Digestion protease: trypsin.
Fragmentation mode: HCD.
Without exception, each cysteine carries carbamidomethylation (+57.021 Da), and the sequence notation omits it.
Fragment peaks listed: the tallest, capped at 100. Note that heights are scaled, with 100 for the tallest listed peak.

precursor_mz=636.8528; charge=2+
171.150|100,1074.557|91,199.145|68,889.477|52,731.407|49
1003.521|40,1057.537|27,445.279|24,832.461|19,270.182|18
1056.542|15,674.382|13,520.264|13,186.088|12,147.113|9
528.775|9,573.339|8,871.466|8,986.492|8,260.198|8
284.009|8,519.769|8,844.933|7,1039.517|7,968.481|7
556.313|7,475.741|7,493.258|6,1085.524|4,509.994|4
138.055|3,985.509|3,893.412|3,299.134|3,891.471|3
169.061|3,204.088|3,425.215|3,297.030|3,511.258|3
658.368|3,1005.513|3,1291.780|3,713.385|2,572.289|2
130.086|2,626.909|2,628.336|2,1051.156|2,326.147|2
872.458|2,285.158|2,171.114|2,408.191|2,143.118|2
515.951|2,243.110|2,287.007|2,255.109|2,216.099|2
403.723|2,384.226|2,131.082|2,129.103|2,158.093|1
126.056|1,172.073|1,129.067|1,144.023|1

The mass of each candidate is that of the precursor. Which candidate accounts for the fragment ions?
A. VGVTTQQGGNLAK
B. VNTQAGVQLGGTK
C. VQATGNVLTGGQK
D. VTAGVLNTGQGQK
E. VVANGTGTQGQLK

E - VVANGTGTQGQLK. Matched b and y ions: 2 for A, 1 for B, 1 for C, 1 for D and 13 for E.

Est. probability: 99%
Peak assignments:
171.150  a2
1074.557  y11
199.145  b2
889.477  y9
731.407  y7
1003.521  y10
1057.537  y11-NH3
445.279  y4
832.461  y8
270.182  b3
1056.542  y11-H2O
674.382  y6
186.088  int. AN
147.113  y1
528.775  y11-H2O(2+)
573.339  y5
871.466  y9-H2O
986.492  y10-NH3
260.198  y2
556.313  y5-NH3
493.258  y10-H2O(2+)
985.509  y10-H2O
130.086  y1-NH3
628.336  precursor-NH3(2+)
872.458  y9-NH3
285.158  int. VAN
171.114  int. VA
143.118  int. VA-CO
243.110  int. ANG
216.099  int. GTG
384.226  b4
129.103  y1-H2O
158.093  int. AN-CO
172.073  int. NG